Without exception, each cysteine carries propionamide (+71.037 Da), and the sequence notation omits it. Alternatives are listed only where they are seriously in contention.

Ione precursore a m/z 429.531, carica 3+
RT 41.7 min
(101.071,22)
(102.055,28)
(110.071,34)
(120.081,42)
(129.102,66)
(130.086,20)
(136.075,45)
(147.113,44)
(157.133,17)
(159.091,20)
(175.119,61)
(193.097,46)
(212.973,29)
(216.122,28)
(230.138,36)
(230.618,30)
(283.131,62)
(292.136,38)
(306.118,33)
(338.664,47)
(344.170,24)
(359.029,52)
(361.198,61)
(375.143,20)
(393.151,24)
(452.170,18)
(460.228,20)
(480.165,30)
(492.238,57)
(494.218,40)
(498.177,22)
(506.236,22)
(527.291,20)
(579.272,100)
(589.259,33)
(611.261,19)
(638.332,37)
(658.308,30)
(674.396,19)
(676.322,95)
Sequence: EGHCIPSMWR (99%)
Mods: only the fixed ones
Elemental formula: C55H83N17O15S2
Protein: Low-density lipoprotein receptor-related protein 2 (LRP2, F1N6H1)
Position in protein: 1077-1086
Ions assigned: 175.119 = y1, 361.198 = y2, 492.238 = y3, 579.272 = y4, 676.322 = y5, 338.664 = y5++, 498.177 = b4, 611.261 = b5, 344.170 = y2-NH3, 658.308 = y5-H2O, 306.118 = b3-H2O, 480.165 = b4-H2O, 102.055 = a1, 110.071 = immonium H, 159.091 = immonium W

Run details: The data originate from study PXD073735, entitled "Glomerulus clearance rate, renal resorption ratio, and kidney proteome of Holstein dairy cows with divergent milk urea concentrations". Origin (species): Bos taurus. Conditions of this sample: strain: German Holstein; material: kidney cortex and medulla; medium: total mixed ration, 15% crude protein. Protein digestion was performed with trypsin. The measurements were made on Q Exactive HF.